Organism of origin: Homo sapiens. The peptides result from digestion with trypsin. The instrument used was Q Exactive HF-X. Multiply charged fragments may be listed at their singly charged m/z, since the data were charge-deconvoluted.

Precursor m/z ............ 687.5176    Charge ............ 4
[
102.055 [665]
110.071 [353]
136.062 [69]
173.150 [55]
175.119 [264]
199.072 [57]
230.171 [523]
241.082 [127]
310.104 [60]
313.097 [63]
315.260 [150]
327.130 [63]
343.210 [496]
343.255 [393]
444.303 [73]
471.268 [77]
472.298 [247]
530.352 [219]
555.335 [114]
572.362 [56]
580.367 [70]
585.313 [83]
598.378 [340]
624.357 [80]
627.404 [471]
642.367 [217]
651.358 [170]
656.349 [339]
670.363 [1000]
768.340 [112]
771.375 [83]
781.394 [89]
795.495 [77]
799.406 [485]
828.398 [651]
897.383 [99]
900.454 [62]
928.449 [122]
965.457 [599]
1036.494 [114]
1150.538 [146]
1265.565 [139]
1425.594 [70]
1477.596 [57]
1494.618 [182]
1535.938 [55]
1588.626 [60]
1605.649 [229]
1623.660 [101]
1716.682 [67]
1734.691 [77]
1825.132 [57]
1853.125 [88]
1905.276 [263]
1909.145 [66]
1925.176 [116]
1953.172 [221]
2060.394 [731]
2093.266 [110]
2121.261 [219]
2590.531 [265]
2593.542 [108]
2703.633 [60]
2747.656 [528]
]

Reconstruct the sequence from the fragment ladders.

The precursor m/z of 687.5176 at charge 4+ translates to a neutral mass of 2746.041 Da.

y-ion ladder, read starting at the C-terminus, from H2O plus a proton (19.018):
y1 175.119: +156.101 = R
y3 343.210: +168.091 = possibly A + P (order not shown)
y4 471.268: +128.058 = Q
y5 585.313: +114.045 = N
y6 656.349: +71.036 = A
y7 771.375: +115.026 = D
y8 828.398: +57.023 = G
y9 965.457: +137.059 = H
y10 1036.494: +71.037 = A
y11 1150.538: +114.044 = N
y12 1265.565: +115.027 = D
y13 1425.594: +160.029 = C(+57.02)
Step from the final y ion to the whole peptide (MH+): 1321.45 = a gap that this step does not resolve

b series, read from the N-terminus, beginning at a proton (1.007):
b1 343.255: +342.248 = L/I with the terminal +229.16
b2 472.298: +129.043 = E
b 768.340: +296.042 = a gap that this step does not resolve
b 897.383: +129.043 = E

Across the two ladders, b 897.383 to the complement of y 1425.594: 425.08 = a gap that this step does not resolve

Together the steps give (tmt)-LE<296.042>E<425.08>C(cam)DNAHGDANQ<168.091>R, with each open stretch written as its mass. L = Leu or Ile.

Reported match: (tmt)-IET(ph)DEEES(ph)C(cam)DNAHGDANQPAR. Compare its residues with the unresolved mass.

296.042: T(ph)D, 296.041 by calculation
425.08: EES(ph), 425.084 by calculation
168.091: PA, 168.090 by calculation
Peptide mass: 2746.042 Da (calculated).

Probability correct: 0.99
Peaks accounted for: immonium E (102.06) | immonium H (110.07) | y1 (175.12) | cleaved tag (230.17) | a1 (315.26) | y3 (343.21) | b1 (343.26) | a2 (444.30) | y4 (471.27) | b2 (472.30) | b3-H3PO4 (555.34) | y5 (585.31) | y6 (656.35) | b4-H3PO4 (670.36) | b4 (768.34) | y7 (771.38) | b5-H3PO4 (799.41) | y8 (828.40) | b5 (897.38) | b6-H3PO4 (928.45) | y9 (965.46) | y10 (1036.49) | y11 (1150.54) | y12 (1265.57) | y13 (1425.59) | y14-H3PO4 (1494.62) | y15-H3PO4 (1623.66)